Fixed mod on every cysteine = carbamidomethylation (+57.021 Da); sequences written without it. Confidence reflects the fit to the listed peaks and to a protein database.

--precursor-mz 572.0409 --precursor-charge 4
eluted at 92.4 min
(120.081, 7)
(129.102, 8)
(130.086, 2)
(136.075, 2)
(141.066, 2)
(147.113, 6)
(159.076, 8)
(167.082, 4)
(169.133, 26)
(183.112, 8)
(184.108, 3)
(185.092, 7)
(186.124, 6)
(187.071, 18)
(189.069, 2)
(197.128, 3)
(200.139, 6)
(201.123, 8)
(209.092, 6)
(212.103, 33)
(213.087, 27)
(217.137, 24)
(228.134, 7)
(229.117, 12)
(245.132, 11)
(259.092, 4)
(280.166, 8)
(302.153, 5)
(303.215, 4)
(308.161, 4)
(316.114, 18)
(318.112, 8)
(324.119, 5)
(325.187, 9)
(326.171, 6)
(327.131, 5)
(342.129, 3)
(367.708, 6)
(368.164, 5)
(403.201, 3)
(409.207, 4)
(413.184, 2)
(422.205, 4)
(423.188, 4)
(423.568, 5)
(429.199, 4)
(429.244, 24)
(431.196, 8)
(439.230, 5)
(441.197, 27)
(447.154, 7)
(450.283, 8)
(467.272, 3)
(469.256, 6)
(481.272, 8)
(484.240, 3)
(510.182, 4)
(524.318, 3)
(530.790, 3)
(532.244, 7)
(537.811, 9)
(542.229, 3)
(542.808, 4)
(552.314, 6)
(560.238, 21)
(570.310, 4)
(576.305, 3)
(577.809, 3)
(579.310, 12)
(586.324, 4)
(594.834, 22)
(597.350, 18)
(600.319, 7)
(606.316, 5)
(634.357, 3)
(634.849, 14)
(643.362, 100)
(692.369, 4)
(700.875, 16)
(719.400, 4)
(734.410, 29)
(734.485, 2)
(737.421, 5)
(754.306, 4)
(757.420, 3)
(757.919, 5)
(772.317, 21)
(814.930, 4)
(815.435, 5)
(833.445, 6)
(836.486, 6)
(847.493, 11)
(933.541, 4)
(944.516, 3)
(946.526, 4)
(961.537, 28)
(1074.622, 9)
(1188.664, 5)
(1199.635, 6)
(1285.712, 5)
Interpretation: LMGEEPDLDPNINLHFFRK, 0.99
Molecular formula: C103H157N27O30S
Precursor mass error: +1.5 ppm
Share of listed intensity explained: 78%
Cleavages seen: 17 of 18
Measured neutral mass: 2284.134 Da
Stretches of unproven order: L1-M2
Peak labels: y1 = 147.11 | y2 = 303.22 | y3 = 450.28 | y4 = 597.35 | y5 = 734.41 | y5²⁺ = 367.71 | y6 = 847.49 | y7 = 961.54 | y7²⁺ = 481.27 | y8 = 1074.62 | y8²⁺ = 537.81 | y9 = 1188.66 | y9²⁺ = 594.83 | y10 = 1285.71 | y10²⁺ = 643.36 | y10³⁺ = 429.24 | y11²⁺ = 700.88 | y12²⁺ = 757.42 | y13²⁺ = 814.93 | b2 = 245.13 | b3 = 302.15 | b4 = 431.20 | b5 = 560.24 | b7 = 772.32 | y1-H2O = 129.10 | y1-NH3 = 130.09 | y7-NH3 = 944.52 | y9-NH3²⁺ = 586.32 | y10-NH3²⁺ = 634.85 | b4-H2O = 413.18 | b5-H2O = 542.23 | b7-H2O = 754.31 | a2 = 217.14 | a4 = 403.20 | a5 = 532.24 | int. GE-CO = 159.08 | int. PN-CO = 184.11 | int. PD-CO = 185.09 | int. GE = 187.07 | int. MG = 189.07 | int. NI-CO = 200.14 | int. DL-CO = 201.12 | int. PN = 212.10 | int. PD = 213.09 | int. NI = 228.13 | int. DL = 229.12 | int. EE = 259.09 | int. GEE = 316.11 | int. MGE = 318.11 | int. EPD-H2O = 324.12 | int. PNI = 325.19 | int. PDL = 326.17 | int. DPN = 327.13 | int. EPD = 342.13 | int. PNIN = 439.23 | int. PDLD = 441.20 | int. MGEE = 447.15 | int. PNINL = 552.31 | F immonium = 120.08 | y12²⁺ 13C = 757.92 | y13²⁺ 13C = 815.44

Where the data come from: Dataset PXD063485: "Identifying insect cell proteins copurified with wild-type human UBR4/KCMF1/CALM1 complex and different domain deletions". Taxon: Trichoplusia ni. Sample details: strain: High Five cells; material: purified recombinant human UBR4/KCMF1/CALM1 complex with copurified insect proteins; extract: HisTrap affinity and size-exclusion purification. The protein sample was treated with trypsin for digestion. Precursors were fragmented using HCD; instrument: Orbitrap Exploris 480.